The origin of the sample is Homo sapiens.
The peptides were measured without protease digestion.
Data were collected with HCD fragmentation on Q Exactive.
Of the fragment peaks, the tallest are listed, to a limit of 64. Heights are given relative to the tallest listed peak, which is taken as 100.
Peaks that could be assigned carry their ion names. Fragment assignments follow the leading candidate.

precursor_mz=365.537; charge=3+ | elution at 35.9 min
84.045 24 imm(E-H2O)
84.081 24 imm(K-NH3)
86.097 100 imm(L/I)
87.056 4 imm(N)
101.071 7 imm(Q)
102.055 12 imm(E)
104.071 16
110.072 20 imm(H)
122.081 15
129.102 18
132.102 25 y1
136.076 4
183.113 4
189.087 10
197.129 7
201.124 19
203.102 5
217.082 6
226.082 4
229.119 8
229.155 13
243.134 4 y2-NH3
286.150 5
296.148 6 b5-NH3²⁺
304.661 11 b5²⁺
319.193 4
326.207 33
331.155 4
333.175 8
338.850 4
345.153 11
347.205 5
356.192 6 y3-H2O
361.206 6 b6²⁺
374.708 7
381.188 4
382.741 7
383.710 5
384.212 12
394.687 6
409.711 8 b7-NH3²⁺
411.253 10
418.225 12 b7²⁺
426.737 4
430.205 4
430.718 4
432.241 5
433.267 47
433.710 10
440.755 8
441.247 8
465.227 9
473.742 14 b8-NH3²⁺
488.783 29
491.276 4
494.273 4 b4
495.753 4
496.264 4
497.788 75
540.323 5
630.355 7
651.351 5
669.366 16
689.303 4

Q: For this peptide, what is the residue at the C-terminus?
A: L/I = leucine or isoleucine.

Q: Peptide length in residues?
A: It has 9 residues.

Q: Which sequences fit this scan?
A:
- KEVHNLNQL | high, 99%

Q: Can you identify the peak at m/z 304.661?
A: m/z 304.661: b5²⁺, the first 5 residues (KEVHN), charge 2+.

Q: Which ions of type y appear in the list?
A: y1.

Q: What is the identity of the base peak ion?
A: Ion: imm(L/I). m/z: 86.097. Corresponds to the immonium ion of leucine or isoleucine.

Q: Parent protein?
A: Centrosomal protein of 55 kDa (CEP55, Q53EZ4), residues 274 to 282.